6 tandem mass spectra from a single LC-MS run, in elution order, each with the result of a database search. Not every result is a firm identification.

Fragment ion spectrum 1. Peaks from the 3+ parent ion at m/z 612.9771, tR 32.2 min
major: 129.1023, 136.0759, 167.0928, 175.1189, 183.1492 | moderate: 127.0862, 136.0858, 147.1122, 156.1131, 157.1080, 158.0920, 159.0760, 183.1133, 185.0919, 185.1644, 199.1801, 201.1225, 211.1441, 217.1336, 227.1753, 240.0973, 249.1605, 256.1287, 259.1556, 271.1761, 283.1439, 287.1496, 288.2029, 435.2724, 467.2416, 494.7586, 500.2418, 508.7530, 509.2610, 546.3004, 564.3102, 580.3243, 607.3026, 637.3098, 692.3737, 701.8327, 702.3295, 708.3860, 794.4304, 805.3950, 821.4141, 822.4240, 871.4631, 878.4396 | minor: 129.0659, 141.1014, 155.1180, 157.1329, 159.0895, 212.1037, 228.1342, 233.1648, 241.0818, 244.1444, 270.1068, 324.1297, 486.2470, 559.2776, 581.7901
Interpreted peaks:
136.0759 imm Y
157.1080 y1-H2O
158.0920 y1-NH3
175.1189 y1
271.1761 y2-NH3
287.1496 b2-NH3
288.2029 y2
435.2724 y3
467.2416 b3
500.2418 b8-NH3^2+
508.7530 b8^2+
546.3004 y4-H2O
564.3102 y4
580.3243 b4
607.3026 parent-NH3^3+
637.3098 b10^2+
692.3737 y5
701.8327 b11^2+
702.3295 b11^2+ isotope
708.3860 b6
794.4304 a7
805.3950 b7-NH3
821.4141 y6
822.4240 b7
Proposed sequence: RFYLAGNH(+57.02)EQEFLR, 0.70 / none of these, 0.30
Measured neutral mass: 1835.909 Da

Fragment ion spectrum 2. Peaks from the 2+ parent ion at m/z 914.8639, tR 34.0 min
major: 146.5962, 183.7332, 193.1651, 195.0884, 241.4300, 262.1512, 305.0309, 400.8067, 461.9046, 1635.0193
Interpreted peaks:
195.0884 b2
262.1512 y2
Proposed sequence: HGDEDTNNMFSGFDSR, 0.60 / none of these, 0.40
Measured neutral mass: 1827.713 Da

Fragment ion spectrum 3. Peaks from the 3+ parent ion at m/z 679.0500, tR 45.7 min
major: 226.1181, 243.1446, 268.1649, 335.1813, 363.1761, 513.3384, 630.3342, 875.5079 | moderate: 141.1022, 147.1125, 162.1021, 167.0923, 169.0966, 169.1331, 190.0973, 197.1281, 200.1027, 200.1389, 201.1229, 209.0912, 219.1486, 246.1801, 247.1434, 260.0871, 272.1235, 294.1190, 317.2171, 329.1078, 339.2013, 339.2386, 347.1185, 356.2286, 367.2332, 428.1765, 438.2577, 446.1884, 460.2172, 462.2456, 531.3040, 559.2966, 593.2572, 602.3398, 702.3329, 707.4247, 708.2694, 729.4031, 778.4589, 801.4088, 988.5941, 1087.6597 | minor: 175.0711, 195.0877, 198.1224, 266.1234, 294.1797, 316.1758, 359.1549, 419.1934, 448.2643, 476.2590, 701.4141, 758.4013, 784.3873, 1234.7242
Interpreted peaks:
141.1022 int. PA-CO
147.1125 y1
167.0923 int. GH-CO
169.0966 int. PA
169.1331 int. PV-CO
175.0711 int. SS
195.0877 int. GH
197.1281 int. PV
201.1229 int. LS
219.1486 int. VF-CO
226.1181 b2-NH3
243.1446 b2
246.1801 y2
247.1434 int. VF
260.0871 int. SGD
266.1234 int. AGH
268.1649 int. PVA
272.1235 int. GDV
317.2171 y3
339.2013 b3-NH3
347.1185 int. SSGD
356.2286 b3
359.1549 int. SGDV
363.1761 int. PAGH
367.2332 int. PVAV
419.1934 int. GDVF
438.2577 y9^2+
513.3384 y5
559.2966 int. PAGHPV
707.4247 y7
778.4589 y8
784.3873 b8-NH3
801.4088 b8
875.5079 y9
988.5941 y10
1087.6597 y11
1234.7242 y12
Proposed sequence: AK(+43.01)LSSGDVFVIPAGHPVAVK, 0.45 / (+43.01)-AKLSSGDVFVIPAGHPVAVK, 0.45
Same sequence; the site is what is uncertain.
Measured neutral mass: 2034.128 Da

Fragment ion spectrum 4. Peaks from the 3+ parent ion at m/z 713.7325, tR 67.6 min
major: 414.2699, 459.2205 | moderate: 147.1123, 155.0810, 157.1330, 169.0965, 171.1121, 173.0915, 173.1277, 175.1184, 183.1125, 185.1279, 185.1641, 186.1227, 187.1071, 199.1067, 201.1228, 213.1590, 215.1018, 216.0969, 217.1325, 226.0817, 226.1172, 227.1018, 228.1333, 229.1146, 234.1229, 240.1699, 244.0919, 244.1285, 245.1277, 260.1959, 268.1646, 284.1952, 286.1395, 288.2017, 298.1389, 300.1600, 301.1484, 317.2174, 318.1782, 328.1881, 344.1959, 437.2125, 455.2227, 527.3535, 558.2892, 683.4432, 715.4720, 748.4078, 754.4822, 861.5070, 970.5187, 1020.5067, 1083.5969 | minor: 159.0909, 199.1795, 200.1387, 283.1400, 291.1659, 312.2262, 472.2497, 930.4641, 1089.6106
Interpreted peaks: no ion series assigned
Proposed sequence: unassigned
Measured neutral mass: 2138.176 Da

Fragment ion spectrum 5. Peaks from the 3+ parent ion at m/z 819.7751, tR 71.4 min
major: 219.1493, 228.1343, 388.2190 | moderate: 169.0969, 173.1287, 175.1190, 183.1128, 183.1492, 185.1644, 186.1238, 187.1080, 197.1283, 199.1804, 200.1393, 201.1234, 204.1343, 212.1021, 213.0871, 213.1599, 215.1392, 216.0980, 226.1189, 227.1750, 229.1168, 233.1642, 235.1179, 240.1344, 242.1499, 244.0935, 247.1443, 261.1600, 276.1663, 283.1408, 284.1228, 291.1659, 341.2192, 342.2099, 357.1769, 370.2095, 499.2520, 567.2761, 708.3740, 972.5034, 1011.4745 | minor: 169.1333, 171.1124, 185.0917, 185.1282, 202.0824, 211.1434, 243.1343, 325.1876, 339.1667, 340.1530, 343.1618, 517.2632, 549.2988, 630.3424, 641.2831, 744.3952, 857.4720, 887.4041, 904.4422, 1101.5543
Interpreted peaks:
186.1238 y2-H2O
187.1080 y2-NH3
204.1343 y2
219.1493 a2
247.1443 b2
291.1659 y3
341.2192 int. LLN
343.1618 int. DLN
357.1769 int. LQD
370.2095 y4-H2O
388.2190 y4
499.2520 y5-H2O
517.2632 y5
630.3424 y6
744.3952 y7
857.4720 y8
904.4422 b8
972.5034 y9
Proposed sequence: VFLNSDDLLLNLQDLNLEPSGK, 0.90
Mods: none | Molecular formula: C109H177N27O37 | Calculated mass: 2456.2799 Da | Measured neutral mass: 2456.303 Da

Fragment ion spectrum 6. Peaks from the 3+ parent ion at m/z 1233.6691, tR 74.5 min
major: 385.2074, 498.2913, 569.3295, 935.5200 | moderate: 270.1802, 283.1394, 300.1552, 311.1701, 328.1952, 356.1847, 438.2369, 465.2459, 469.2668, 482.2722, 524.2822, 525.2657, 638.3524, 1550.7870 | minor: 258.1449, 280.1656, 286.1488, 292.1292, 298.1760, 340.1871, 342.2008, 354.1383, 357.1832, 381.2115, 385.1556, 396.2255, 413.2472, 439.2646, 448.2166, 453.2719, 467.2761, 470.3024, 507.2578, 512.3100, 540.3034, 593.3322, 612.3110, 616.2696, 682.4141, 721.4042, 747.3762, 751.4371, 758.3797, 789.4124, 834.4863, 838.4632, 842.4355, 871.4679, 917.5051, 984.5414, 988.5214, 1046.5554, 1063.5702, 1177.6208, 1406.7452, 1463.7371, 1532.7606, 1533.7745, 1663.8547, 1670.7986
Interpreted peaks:
258.1449 int. LSG
270.1802 b2
283.1394 int. PGQ
292.1292 int. SGF
300.1552 int. DLA
311.1701 y6-NH3^2+
342.2008 int. LDL
381.2115 y3
385.2074 b3
396.2255 int. PGQL
438.2369 y4
498.2913 b4
507.2578 y5-H2O
524.2822 int. PGQLQ
525.2657 y5
569.3295 b5
638.3524 y6
682.4141 b6
751.4371 y7
838.4632 y8
871.4679 b16-NH3^2+
Proposed sequence: (+57.02)-VLDLALPVNRPGQLQSFLLSGSQNQQSILSGFSK, 0.40 / none of these, 0.60
Measured neutral mass: 3697.985 Da

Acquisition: Proteins were proteolysed with trypsin. MS/MS fragmentation: HCD.